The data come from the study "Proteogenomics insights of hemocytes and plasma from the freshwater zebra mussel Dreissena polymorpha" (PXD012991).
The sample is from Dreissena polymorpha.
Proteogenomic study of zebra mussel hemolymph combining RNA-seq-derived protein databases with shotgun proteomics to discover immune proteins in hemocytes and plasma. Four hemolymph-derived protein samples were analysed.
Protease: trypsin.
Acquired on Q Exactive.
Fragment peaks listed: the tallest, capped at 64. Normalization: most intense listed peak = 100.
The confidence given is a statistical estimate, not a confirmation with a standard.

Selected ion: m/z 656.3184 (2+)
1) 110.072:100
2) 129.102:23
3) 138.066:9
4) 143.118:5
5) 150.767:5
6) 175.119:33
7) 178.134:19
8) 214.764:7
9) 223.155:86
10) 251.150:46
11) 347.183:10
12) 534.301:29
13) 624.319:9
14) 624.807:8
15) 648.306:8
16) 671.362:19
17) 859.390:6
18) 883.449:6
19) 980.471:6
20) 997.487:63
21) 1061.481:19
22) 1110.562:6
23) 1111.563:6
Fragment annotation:
mz,ion
175.119,y(1) +R
534.301,y(4) +PYV
671.362,y(5) +H
1061.481,y(8) +NM(ox)E
251.150,b(2) +HI
997.487,y(8)-CH4SO
1110.562,y(9)-CH4SO
347.183,b(3)-H2O
223.155,a(2)
624.319,precursor-CH4SO++
110.072,H immonium
1111.563,y(9)-CH4SO isotope
Rank 1: HINM(ox)EHPYVR
Posterior probability: 0.90
Mods: oxidation on M4 | Elemental formula: C57H86N18O16S | Precursor error: +2.5 ppm | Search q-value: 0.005